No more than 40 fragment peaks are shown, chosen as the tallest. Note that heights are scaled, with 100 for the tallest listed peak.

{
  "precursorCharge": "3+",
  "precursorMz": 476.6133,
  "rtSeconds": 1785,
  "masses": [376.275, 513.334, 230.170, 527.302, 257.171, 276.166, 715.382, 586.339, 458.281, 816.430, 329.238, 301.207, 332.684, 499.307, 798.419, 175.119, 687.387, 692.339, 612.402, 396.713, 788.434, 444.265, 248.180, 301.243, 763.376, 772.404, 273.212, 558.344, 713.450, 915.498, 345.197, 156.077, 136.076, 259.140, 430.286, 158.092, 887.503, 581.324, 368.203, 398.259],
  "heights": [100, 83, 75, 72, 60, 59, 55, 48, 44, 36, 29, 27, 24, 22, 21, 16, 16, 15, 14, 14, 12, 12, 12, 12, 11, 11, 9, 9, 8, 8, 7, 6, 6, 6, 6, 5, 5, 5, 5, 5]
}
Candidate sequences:
1. (tmt)-VEQETVHK(tmt) (0.99)
Modifications: a TMT 6/10/11-plex tag on the N-terminus and a TMT 6/10/11-plex tag on K8
Elemental formula: C57[13C]8H108N14[15N]2O19
Calculated mass: 1426.8186 Da
Error: -0.4 ppm
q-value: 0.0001
Precursor neutral mass: 1426.818 Da
Order taken from the database: none
Peak identities: 230.17 -> tag ion, 257.17 -> y2++, 301.24 -> a1, 329.24 -> b1, 376.28 -> y1, 430.29 -> a2, 458.28 -> b2, 513.33 -> y2, 558.34 -> a3, 586.34 -> b3, 612.40 -> y3, 687.39 -> a4, 713.45 -> y4, 715.38 -> b4, 788.43 -> a5, 798.42 -> b5-H2O, 816.43 -> b5, 887.50 -> a6, 915.50 -> b6

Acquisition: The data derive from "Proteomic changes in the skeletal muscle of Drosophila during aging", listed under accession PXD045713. Sample: Drosophila melanogaster. Thoraces (50 per sample) homogenised in 8 M urea, LysC/trypsin digestion, TMT 10-plex labelling, pooled, basic pH reverse-phase fractionation, acidic pH C18 nanoLC-MS/MS on Orbitrap Fusion, data-dependent HCD. Recorded for this sample: run type: fraction series; strain: w1118; material: thorax (skeletal muscle), male; mixed conditions: age 1 week and 8 weeks; fraction: 6. The protein sample was treated with trypsin for digestion. Spectra from Orbitrap Fusion, fragmentation method HCD.